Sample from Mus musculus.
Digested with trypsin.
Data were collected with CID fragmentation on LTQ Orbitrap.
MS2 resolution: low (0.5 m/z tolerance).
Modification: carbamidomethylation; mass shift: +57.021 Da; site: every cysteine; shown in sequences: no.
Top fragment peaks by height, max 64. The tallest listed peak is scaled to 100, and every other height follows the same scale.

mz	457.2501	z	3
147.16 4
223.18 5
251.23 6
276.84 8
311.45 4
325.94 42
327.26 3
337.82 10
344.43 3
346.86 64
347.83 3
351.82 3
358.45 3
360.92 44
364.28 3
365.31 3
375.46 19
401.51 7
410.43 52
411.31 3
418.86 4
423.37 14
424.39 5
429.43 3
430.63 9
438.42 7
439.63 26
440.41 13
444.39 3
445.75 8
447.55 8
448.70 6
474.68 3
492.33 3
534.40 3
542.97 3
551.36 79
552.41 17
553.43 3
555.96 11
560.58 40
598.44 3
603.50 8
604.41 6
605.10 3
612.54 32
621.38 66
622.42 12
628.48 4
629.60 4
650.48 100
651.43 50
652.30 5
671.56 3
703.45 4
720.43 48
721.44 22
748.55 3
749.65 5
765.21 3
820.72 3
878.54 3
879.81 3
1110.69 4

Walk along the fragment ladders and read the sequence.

The precursor, m/z 457.2501 with charge state 3+, has neutral mass 1368.728 Da.

y ions read from the C-terminal end; the starting point is water plus a proton (19.018):
y1 147.16: +128.14 = K/Q
y3 423.37: +276.21 = a gap that may be E + F, or E + M(+15.99), or L/I + Y (this step gives no order)
y4 551.36: +127.99 = K/Q
y5 650.48: +99.12 = V
y6 749.65: +99.17 = V
y7 878.54: +128.89 = E
Subtract the last y ion from the whole peptide (MH+): 491.20 = an unresolved gap

From the N-terminus, the b series, with one proton (1.007) as its origin:
b2 251.23: +250.22 = a gap that may be H + L/I, or S + Y (this step gives no order)
b3 364.28: +113.05 = L/I
b4 492.33: +128.05 = K/Q
b5 621.38: +129.05 = E
b6 720.43: +99.05 = V
b 1110.69: +390.26 = an unresolved gap
Interval from the last b ion to the full peptide (MH+ less H2O): 241.04 = a gap that may be K/Q + L/I (this step gives no order)

Given the precursor mass, the b ion at 1110.69 and the y ion at 423.37 break bonds that are 163.32 apart: Y
Given the precursor mass, the b ion at 1110.69 and the y ion at 147.16 break bonds that are 112.89 apart: L/I

Putting the steps together: (250.22 Da)L(K/Q)EVV(K/Q)YL(K/Q). This is not a full sequence. Read L as L or I.

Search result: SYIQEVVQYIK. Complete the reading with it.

250.22: SY, 250.095 by calculation
Calculated mass 1368.729 Da; observed 1368.728 Da.

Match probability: 99%
Ion assignments:
y1: 147.16
y3: 423.37
y4: 551.36
y5: 650.48
y5++: 325.94
y6: 749.65
y6++: 375.46
y7: 878.54
y7++: 439.63
y9++: 560.58
b2: 251.23
b3: 364.28
b4: 492.33
b5: 621.38
b6: 720.43
b6++: 360.92
b7++: 410.43
b9: 1110.69
b9++: 555.96
b10++: 612.54
y4-NH3: 534.40
b6-NH3: 703.45
a2: 223.18
y3 M+1: 424.39
y4 M+1: 552.41
b5 M+1: 622.42
y5 M+1: 651.43
b6 M+1: 721.44